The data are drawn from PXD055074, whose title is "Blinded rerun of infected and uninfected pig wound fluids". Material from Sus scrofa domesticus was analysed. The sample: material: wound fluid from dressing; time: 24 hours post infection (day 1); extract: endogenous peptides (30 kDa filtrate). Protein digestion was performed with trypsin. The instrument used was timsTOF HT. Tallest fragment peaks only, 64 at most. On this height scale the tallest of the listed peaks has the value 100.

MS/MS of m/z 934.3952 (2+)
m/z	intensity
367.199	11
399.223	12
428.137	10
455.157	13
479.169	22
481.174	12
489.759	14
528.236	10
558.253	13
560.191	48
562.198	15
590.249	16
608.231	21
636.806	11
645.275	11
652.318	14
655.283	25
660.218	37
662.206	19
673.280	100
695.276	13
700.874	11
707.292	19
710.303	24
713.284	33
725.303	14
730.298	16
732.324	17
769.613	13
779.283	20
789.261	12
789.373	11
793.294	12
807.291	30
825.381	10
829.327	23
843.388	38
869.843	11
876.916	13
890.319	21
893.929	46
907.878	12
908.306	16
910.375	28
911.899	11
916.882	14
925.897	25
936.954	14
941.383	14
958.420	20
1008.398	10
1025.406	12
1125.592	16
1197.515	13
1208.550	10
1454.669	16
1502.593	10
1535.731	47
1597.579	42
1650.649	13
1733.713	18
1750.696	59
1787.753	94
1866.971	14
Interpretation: SDNQDLGLDGQEDDFTV, probability 99%
Residues whose order the peaks leave open: S1-D5, G10-Q11, E12-D14, F15-T16
Ions assigned: internal DLGL = 399.22, b4-NH3 = 428.14, b5 = 560.19, b6 = 673.28, y6-H2O = 707.29, b7-NH3 = 713.28, y6 = 725.30, b7 = 730.30, b8-H2O = 825.38, b8 = 843.39, y8 = 910.38, precursor-NH3^2 = 925.90, b9-NH3 = 941.38, b9 = 958.42, y9-NH3 = 1008.40, y9 = 1025.41, b14 = 1502.59, b16 = 1750.70